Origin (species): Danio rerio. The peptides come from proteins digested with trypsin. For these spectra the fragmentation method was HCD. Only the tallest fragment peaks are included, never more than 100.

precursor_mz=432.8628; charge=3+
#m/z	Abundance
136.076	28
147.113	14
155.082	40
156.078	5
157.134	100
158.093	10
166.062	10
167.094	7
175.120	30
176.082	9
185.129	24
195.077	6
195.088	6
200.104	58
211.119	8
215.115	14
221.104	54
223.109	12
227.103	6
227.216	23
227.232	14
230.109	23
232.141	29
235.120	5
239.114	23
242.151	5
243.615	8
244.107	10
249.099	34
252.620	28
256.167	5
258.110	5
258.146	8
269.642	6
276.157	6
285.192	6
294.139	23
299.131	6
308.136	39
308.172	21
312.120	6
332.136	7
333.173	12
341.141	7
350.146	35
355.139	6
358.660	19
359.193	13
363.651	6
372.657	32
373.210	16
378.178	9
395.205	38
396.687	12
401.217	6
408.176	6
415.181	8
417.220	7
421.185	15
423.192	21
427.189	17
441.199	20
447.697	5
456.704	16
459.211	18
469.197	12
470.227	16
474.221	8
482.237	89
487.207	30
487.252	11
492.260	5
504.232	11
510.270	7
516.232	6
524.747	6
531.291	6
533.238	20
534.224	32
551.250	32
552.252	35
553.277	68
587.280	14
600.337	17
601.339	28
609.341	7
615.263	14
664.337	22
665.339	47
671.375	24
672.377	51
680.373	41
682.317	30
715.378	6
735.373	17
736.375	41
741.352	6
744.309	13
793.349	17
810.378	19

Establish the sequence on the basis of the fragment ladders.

The precursor appears at m/z 432.8628 with charge 3+; its neutral mass is 1295.567 Da.

y ions, from the C-terminus, starting at water plus a proton (19.018):
y1 175.120: +156.102 = R
y2 232.141: +57.021 = G
y3 395.205: +163.064 = Y
y4 482.237: +87.032 = S
y5 553.277: +71.040 = A
y6 682.317: +129.040 = E
y7 810.378: +128.061 = Q
Last y -> MH+ (whole peptide): 486.20 = a gap that this step does not resolve

b series, N-terminal end first, starting from the mass of a proton (1.007):
b2 249.099: +248.092 = a gap, perhaps M(+15.99) + T
b3 350.146: +101.047 = T
b4 487.207: +137.061 = H
b5 615.263: +128.056 = Q
b6 744.309: +129.046 = E

Reading, N- to C-terminus: [248.092 Da]THQEASYGR (unresolved stretches are given as masses).

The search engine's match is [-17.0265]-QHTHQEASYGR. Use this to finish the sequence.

[-17.0265]-QH accounts for the 248.092 gap (calc. 248.091).
Total: 1295.564 Da calculated, 1295.567 Da from the precursor.

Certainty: 99%
Ions assigned:
* 175.12 = y1
* 232.14 = y2
* 395.21 = y3
* 482.24 = y4
* 553.28 = y5
* 682.32 = y6
* 810.38 = y7
* 474.22 = y8++
* 524.75 = y9++
* 249.10 = b2
* 350.15 = b3
* 487.21 = b4
* 244.11 = b4++
* 615.26 = b5
* 308.14 = b5++
* 744.31 = b6
* 372.66 = b6++
* 408.18 = b7++
* 158.09 = y1-NH3
* 215.12 = y2-NH3
* 378.18 = y3-NH3
* 793.35 = y7-NH3
* 396.69 = y7-H2O++
* 516.23 = y9-NH3++
* 332.14 = b3-H2O
* 469.20 = b4-H2O
* 299.13 = b5-H2O++
* 363.65 = b6-H2O++
* 221.10 = a2
* 459.21 = a4
* 427.19 = parent-NH3+++
* 504.23 = internal-HTHQ
* 136.08 = immonium Y